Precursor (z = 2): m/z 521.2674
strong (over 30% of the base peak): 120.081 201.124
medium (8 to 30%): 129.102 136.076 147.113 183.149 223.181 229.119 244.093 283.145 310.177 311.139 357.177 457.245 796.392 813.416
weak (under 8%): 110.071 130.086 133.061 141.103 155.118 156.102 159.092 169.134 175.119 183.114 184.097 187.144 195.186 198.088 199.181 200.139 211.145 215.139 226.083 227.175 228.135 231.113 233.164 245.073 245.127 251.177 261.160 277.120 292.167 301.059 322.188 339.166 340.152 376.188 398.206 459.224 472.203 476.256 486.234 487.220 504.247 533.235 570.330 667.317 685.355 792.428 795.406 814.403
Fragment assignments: y1 (147.113), y2 (310.177), y3 (457.245), y4 (570.330), y5 (685.355), y6 (813.416), b2 (229.119), b3 (357.177), b4 (472.203), y1-H2O (129.102), y1-NH3 (130.086), y2-H2O (292.167), y6-H2O (795.406), y6-NH3 (796.392), y6-H2O^2 (398.206), b3-H2O (339.166), b3-NH3 (340.152), a2 (201.124), int. LF-CO (233.164), int. QD (244.093), int. LF (261.160), int. FY-CO (283.145), int. FY (311.139), int. DLF (376.188), int. QDLF (504.247), imm(F) (120.081), imm(Y) (136.076)
Shortlist:
- DIQDLFYK - 0.99
Modified residues: none
Monoisotopic mass: 1040.5179 Da
Precursor error: +2.3 ppm
Explained intensity: 74%
Bonds covered: 6 of 7
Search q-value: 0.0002
Source protein: RRM domain-containing protein (A0A8R2GAW3)
Residues: 27-34
Organism: Bombyx mori
Order not fixed by the main ion series: D1-I2

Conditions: This sample is of Bombyx mori origin. Conditions of this sample: material: whole animal; time: egg, freshly laid (white); stage: egg. Protein digestion was performed with trypsin. Acquisition: HCD on Orbitrap Exploris 480.